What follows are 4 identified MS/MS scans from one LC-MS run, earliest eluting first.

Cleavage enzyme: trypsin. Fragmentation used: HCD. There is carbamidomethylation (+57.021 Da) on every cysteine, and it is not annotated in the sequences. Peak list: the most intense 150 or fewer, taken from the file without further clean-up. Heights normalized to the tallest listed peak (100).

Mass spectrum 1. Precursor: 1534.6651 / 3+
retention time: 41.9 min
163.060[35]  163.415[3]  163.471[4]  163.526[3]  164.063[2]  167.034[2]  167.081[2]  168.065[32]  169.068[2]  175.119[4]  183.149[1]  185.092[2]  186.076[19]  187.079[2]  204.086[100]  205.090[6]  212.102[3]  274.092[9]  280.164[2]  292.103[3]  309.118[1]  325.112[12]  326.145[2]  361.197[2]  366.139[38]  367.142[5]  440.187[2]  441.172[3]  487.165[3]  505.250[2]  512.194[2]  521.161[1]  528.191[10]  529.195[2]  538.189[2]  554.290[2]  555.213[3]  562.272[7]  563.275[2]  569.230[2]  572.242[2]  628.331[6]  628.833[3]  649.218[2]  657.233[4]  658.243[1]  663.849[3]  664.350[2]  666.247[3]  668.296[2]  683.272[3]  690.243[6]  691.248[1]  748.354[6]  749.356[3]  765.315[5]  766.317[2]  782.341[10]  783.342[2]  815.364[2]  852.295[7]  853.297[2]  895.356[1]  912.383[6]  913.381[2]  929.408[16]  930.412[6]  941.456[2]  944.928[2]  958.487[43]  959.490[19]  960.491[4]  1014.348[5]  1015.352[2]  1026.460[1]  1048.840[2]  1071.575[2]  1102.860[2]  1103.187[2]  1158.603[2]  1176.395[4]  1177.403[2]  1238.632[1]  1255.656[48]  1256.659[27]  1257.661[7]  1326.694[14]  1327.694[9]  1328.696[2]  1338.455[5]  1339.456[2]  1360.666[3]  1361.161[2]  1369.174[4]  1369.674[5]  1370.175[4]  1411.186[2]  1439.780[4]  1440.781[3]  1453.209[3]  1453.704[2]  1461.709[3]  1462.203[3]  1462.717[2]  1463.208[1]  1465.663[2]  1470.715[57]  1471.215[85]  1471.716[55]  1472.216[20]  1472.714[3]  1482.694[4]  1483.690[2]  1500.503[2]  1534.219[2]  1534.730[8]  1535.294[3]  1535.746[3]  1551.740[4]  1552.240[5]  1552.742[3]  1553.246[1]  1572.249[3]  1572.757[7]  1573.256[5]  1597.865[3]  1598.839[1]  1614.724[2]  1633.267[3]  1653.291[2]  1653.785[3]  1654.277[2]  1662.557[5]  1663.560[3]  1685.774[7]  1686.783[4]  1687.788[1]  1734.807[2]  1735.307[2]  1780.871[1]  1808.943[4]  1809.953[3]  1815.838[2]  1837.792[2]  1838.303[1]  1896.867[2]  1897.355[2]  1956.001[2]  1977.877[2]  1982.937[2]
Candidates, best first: {"NPNNDQVFPNGTLAPSIPIWGGSWR with an N-glycan of about 1865 Da, composition not settled": 0.90}
What each peak is:
mz,ion
167.081,internal-PS-H2O
168.065,HexNAc-2H2O oxonium
169.068,HexNAc-2H2O oxonium isotope
175.119,y1
185.092,internal-PS
186.076,HexNAc-H2O oxonium
187.079,HexNAc-H2O oxonium isotope
204.086,HexNAc oxonium
205.090,HexNAc oxonium isotope
212.102,b2
309.118,b3-NH3
326.145,b3
361.197,y2
366.139,HexHexNAc oxonium
367.142,HexHexNAc oxonium isotope
440.187,b4
441.172,internal-PNND
505.250,y4
528.191,Hex2HexNAc oxonium
529.195,Hex2HexNAc oxonium isotope
538.189,b5-NH3
554.290,internal-PNGTLA
555.213,b5
562.272,y5
563.275,y5 isotope
569.230,internal-PNNDQ
628.331,y11 2+
628.833,y11 2+ isotope
663.849,y12 2+
664.350,y12 2+ isotope
666.247,b6-NH3
668.296,internal-PNNDQV
683.272,b6
748.354,y6
749.356,y6 isotope
765.315,b7-NH3
766.317,b7-NH3 isotope
782.341,b7
783.342,b7 isotope
912.383,b8-NH3
913.381,b8-NH3 isotope
929.408,b8
930.412,b8 isotope
941.456,y8-NH3
958.487,y8
959.490,y8 isotope
960.491,y8 2nd isotope
1071.575,y9
1158.603,y10
1238.632,y11-NH3
1255.656,y11
1256.659,y11 isotope
1257.661,y11 2nd isotope
1326.694,y12
1327.694,y12 isotope
1328.696,y12 2nd isotope
1369.174,Y0 2+
1369.674,Y0 2+ isotope
1370.175,Y0 2+ 2nd isotope
1439.780,y13
1440.781,y13 isotope
1465.663,b14-NH3
1470.715,Y1 2+
1471.215,Y1 2+ isotope
1471.716,Y1 2+ 2nd isotope
1472.216,Y1 2+ 3rd isotope
1482.694,b14
1483.690,b14 isotope
1572.249,Y2 2+
1572.757,Y2 2+ isotope
1573.256,Y2 2+ 2nd isotope
1653.291,Y3 2+
1653.785,Y3 2+ isotope
1654.277,Y3 2+ 2nd isotope
1808.943,y17
1809.953,y17 isotope
1956.001,y18

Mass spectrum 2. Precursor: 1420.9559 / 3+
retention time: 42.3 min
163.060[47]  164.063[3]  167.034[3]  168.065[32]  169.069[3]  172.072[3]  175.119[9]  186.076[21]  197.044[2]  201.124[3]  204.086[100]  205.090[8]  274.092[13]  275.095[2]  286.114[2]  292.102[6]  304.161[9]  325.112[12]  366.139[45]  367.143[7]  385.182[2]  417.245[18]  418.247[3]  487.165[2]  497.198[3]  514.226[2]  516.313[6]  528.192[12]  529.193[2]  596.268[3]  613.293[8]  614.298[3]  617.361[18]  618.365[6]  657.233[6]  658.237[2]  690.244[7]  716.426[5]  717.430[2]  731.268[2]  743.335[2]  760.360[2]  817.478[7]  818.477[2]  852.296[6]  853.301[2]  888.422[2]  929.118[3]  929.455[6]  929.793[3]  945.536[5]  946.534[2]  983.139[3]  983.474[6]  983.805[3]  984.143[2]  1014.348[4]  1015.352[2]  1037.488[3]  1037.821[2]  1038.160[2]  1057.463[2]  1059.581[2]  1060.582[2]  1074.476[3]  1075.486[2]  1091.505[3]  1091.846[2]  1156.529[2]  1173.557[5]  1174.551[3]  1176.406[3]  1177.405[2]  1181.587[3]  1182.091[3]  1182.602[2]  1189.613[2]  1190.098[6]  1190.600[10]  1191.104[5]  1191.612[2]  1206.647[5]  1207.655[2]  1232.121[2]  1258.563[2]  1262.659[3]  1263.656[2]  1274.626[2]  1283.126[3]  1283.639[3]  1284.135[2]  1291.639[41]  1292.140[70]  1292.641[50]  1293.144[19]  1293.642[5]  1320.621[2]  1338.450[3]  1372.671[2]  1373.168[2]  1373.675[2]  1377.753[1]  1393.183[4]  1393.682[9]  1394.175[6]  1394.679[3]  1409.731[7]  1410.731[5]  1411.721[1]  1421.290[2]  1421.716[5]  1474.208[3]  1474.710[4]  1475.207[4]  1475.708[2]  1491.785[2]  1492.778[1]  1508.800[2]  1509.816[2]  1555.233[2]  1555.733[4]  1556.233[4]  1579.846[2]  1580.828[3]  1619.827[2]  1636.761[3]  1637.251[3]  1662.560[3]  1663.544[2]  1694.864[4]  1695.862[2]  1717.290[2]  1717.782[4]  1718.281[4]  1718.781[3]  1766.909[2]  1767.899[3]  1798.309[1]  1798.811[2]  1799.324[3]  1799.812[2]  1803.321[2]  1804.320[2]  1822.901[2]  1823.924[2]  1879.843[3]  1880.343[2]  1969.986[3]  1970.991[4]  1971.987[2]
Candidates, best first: {"DLNGNVFQDAVFNQTVTVIER plus an N-glycan near 1882 Da; its composition is open": 0.90}
What each peak is:
mz,ion
168.065,HexNAc-2H2O oxonium
169.069,HexNAc-2H2O oxonium isotope
172.072,internal-NG
175.119,y1
186.076,HexNAc-H2O oxonium
201.124,a2
204.086,HexNAc oxonium
205.090,HexNAc oxonium isotope
274.092,NeuAc-H2O oxonium
275.095,NeuAc-H2O oxonium isotope
286.114,internal-NGN
292.102,NeuAc oxonium
304.161,y2
366.139,HexHexNAc oxonium
367.143,HexHexNAc oxonium isotope
385.182,internal-NGNV
417.245,y3
418.247,y3 isotope
497.198,b5-NH3
514.226,b5
516.313,y4
528.192,Hex2HexNAc oxonium
529.193,Hex2HexNAc oxonium isotope
596.268,b6-NH3
613.293,b6
614.298,b6 isotope
617.361,y5
618.365,y5 isotope
657.233,HexHexNAcNeuAc oxonium
658.237,HexHexNAcNeuAc oxonium isotope
716.426,y6
717.430,y6 isotope
743.335,b7-NH3
760.360,b7
817.478,y7
818.477,y7 isotope
888.422,b8
929.118,Y2 3+
929.455,Y2 3+ isotope
929.793,Y2 3+ 2nd isotope
945.536,y8
946.534,y8 isotope
983.139,Y3 3+
983.474,Y3 3+ isotope
983.805,Y3 3+ 2nd isotope
984.143,Y3 3+ 3rd isotope
1057.463,b10-NH3
1059.581,y9
1060.582,y9 isotope
1074.476,b10
1075.486,b10 isotope
1156.529,b11-NH3
1173.557,b11
1174.551,b11 isotope
1189.613,y10-NH3
1190.098,Y0 2+
1190.600,Y0 2+ isotope
1191.104,Y0 2+ 2nd isotope
1191.612,Y0 2+ 3rd isotope
1206.647,y10
1207.655,y10 isotope
1291.639,Y1 2+
1292.140,Y1 2+ isotope
1292.641,Y1 2+ 2nd isotope
1293.144,Y1 2+ 3rd isotope
1320.621,b12
1393.183,Y2 2+
1393.682,Y2 2+ isotope
1394.175,Y2 2+ 2nd isotope
1394.679,Y2 2+ 3rd isotope
1474.208,Y3 2+
1474.710,Y3 2+ isotope
1475.207,Y3 2+ 2nd isotope
1475.708,Y3 2+ 3rd isotope
1491.785,y13
1492.778,y13 isotope
1555.233,Y4 2+
1555.733,Y4 2+ isotope
1556.233,Y4 2+ 2nd isotope
1619.827,y14
1766.909,y15
1767.899,y15 isotope

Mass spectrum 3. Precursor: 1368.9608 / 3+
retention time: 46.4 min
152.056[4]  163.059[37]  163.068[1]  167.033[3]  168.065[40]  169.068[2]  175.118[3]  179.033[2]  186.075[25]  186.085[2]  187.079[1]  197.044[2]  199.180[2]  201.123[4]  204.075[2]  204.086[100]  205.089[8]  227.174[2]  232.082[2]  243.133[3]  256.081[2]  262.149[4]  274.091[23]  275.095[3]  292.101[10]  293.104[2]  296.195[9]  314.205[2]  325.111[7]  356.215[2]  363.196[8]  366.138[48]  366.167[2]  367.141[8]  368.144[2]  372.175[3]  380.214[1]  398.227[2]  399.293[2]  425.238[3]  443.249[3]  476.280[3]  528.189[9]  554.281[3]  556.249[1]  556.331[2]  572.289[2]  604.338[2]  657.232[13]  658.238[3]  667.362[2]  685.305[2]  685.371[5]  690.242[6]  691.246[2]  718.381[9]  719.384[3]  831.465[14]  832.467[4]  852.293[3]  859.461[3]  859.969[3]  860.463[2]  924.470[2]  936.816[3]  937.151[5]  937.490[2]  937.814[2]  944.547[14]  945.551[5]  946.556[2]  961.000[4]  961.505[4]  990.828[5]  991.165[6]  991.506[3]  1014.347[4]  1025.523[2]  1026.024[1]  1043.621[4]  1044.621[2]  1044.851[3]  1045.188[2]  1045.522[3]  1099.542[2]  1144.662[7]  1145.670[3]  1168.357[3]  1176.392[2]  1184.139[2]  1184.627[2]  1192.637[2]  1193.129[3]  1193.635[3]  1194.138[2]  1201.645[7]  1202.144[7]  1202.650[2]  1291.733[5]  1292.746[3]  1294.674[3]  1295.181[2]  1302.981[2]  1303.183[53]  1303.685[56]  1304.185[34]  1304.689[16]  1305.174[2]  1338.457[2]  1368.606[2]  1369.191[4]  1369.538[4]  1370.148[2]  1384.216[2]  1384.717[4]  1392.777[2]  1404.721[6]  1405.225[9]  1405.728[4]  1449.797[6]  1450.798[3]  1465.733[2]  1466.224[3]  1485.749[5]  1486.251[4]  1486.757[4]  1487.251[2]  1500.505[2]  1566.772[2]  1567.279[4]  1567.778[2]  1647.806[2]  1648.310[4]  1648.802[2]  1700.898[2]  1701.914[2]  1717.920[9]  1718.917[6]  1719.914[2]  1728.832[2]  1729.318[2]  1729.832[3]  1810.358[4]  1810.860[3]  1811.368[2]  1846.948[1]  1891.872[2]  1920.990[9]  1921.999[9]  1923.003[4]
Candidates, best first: {"LSLLEEPGNGTFTVILNQLTSR with an N-glycan of about 1703 Da, composition not settled": 0.90}
What each peak is:
mz,ion
168.065,HexNAc-2H2O oxonium
169.068,HexNAc-2H2O oxonium isotope
175.118,y1
186.075,HexNAc-H2O oxonium
187.079,HexNAc-H2O oxonium isotope
199.180,internal-LL-CO
201.123,b2
204.086,HexNAc oxonium
205.089,HexNAc oxonium isotope
227.174,internal-LL
243.133,internal-LE
262.149,y2
296.195,b3-H2O
314.205,b3
356.215,internal-LLE
363.196,y3
366.138,HexHexNAc oxonium
367.141,HexHexNAc oxonium isotope
368.144,HexHexNAc oxonium 2nd isotope
372.175,internal-LEE
443.249,internal-SLLE
476.280,y4
528.189,Hex2HexNAc oxonium
556.331,b5
604.338,y5
667.362,b6-H2O
685.371,b6
718.381,y6
719.384,y6 isotope
831.465,y7
832.467,y7 isotope
859.461,y16 2+
859.969,y16 2+ isotope
936.816,Y2 3+
937.151,Y2 3+ isotope
937.490,Y2 3+ 2nd isotope
944.547,y8
945.551,y8 isotope
946.556,y8 2nd isotope
990.828,Y3 3+
991.165,Y3 3+ isotope
991.506,Y3 3+ 2nd isotope
1043.621,y9
1044.621,y9 isotope
1044.851,Y4 3+
1045.188,Y4 3+ isotope
1045.522,Y4 3+ 2nd isotope
1144.662,y10
1145.670,y10 isotope
1201.645,Y0 2+
1202.144,Y0 2+ isotope
1202.650,Y0 2+ 2nd isotope
1291.733,y11
1292.746,y11 isotope
1303.183,Y1 2+
1303.685,Y1 2+ isotope
1304.185,Y1 2+ 2nd isotope
1304.689,Y1 2+ 3rd isotope
1392.777,y12
1404.721,Y2 2+
1405.225,Y2 2+ isotope
1405.728,Y2 2+ 2nd isotope
1449.797,y13
1450.798,y13 isotope
1485.749,Y3 2+
1486.251,Y3 2+ isotope
1486.757,Y3 2+ 2nd isotope
1487.251,Y3 2+ 3rd isotope
1566.772,Y4 2+
1567.279,Y4 2+ isotope
1567.778,Y4 2+ 2nd isotope
1647.806,Y5 2+
1648.310,Y5 2+ isotope
1648.802,Y5 2+ 2nd isotope
1700.898,y16-NH3
1701.914,y16-NH3 isotope
1717.920,y16
1718.917,y16 isotope
1719.914,y16 2nd isotope
1846.948,y17

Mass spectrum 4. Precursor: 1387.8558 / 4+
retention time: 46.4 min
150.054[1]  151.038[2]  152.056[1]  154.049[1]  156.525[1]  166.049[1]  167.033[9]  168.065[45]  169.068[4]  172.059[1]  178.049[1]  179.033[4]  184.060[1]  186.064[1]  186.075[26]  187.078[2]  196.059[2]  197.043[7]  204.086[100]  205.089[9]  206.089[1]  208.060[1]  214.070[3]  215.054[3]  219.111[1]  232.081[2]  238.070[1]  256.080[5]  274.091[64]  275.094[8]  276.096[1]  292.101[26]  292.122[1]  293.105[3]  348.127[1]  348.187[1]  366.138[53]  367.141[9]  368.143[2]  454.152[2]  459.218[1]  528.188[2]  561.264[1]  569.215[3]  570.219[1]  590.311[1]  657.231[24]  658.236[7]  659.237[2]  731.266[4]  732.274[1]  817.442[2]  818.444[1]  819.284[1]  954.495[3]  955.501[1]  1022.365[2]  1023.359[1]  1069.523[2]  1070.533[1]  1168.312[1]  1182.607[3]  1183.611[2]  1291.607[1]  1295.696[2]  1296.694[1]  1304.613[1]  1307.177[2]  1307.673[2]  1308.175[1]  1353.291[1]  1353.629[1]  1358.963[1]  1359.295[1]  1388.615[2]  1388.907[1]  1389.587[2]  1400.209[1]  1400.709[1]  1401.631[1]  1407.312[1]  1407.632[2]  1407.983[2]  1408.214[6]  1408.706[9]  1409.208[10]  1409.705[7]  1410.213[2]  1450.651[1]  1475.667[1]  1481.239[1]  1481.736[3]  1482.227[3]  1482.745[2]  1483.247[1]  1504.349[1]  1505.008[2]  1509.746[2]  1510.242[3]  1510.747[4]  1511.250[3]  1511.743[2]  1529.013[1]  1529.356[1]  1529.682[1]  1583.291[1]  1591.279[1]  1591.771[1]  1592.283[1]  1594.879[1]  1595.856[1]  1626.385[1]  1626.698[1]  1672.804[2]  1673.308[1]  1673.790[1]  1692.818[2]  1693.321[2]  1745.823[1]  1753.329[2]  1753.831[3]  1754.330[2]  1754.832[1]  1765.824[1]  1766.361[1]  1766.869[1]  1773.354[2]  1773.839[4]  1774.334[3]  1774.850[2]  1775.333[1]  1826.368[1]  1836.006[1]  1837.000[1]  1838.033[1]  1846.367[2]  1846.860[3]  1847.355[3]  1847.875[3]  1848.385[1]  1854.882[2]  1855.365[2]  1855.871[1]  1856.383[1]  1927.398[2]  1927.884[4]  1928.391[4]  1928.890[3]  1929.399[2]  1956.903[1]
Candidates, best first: {"AFENVTDLQWLILDHNLLENSK plus an N-glycan near 2936 Da; its composition is open": 0.90}
What each peak is:
mz,ion
168.065,HexNAc-2H2O oxonium
169.068,HexNAc-2H2O oxonium isotope
186.075,HexNAc-H2O oxonium
187.078,HexNAc-H2O oxonium isotope
204.086,HexNAc oxonium
205.089,HexNAc oxonium isotope
274.091,NeuAc-H2O oxonium
275.094,NeuAc-H2O oxonium isotope
276.096,NeuAc-H2O oxonium 2nd isotope
292.101,NeuAc oxonium
293.105,NeuAc oxonium isotope
348.187,y3
366.138,HexHexNAc oxonium
367.141,HexHexNAc oxonium isotope
368.143,HexHexNAc oxonium 2nd isotope
459.218,y4-H2O
528.188,Hex2HexNAc oxonium
590.311,y5
657.231,HexHexNAcNeuAc oxonium
658.236,HexHexNAcNeuAc oxonium isotope
659.237,HexHexNAcNeuAc oxonium 2nd isotope
817.442,y7
818.444,y7 isotope
954.495,y8
955.501,y8 isotope
1069.523,y9
1070.533,y9 isotope
1182.607,y10
1183.611,y10 isotope
1295.696,y11
1296.694,y11 isotope
1408.214,Y1 2+
1408.706,Y1 2+ isotope
1409.208,Y1 2+ 2nd isotope
1409.705,Y1 2+ 3rd isotope
1481.239,Y1+Fuc 2+
1481.736,Y1+Fuc 2+ isotope
1482.227,Y1+Fuc 2+ 2nd isotope
1509.746,Y2 2+
1510.242,Y2 2+ isotope
1510.747,Y2 2+ 2nd isotope
1511.250,Y2 2+ 3rd isotope
1836.006,y15
1837.000,y15 isotope